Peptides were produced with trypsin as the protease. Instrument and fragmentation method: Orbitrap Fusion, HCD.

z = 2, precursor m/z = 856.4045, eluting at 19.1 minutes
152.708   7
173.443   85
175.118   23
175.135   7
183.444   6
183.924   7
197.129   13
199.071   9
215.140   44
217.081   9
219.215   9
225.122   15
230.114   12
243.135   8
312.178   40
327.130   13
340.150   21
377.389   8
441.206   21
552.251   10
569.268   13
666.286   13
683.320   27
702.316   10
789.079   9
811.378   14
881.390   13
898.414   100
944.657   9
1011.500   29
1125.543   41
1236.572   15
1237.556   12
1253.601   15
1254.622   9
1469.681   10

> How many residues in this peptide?
Residue count: 14.

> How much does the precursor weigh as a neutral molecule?
It is 1710.794 Da, since (m/z − 1.00728) × 2 gives that value.

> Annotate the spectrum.
175.118 -> y1 +R, 312.178 -> y2 +H, 683.320 -> y5 +NQE, 811.378 -> y6 +Q, 898.414 -> y7 +S, 1011.500 -> y8 +I, 1125.543 -> y9 +N, 1253.601 -> y10 +Q, 1469.681 -> y12 +DT, 243.135 -> b2 +EI, 552.251 -> y4-NH3, 666.286 -> y5-NH3, 881.390 -> y7-NH3, 1236.572 -> y10-NH3, 225.122 -> b2-H2O, 340.150 -> b3-H2O, 441.206 -> b4-H2O, 215.140 -> a2, 199.071 -> int DT-H2O, 217.081 -> int DT, 230.114 -> int TQ

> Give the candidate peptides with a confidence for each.
EIDTQNISQNQEHR
Estimated probability: 0.99

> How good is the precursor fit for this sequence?
Taking 856.4033 as the calculated m/z, the error equals +1.3 ppm.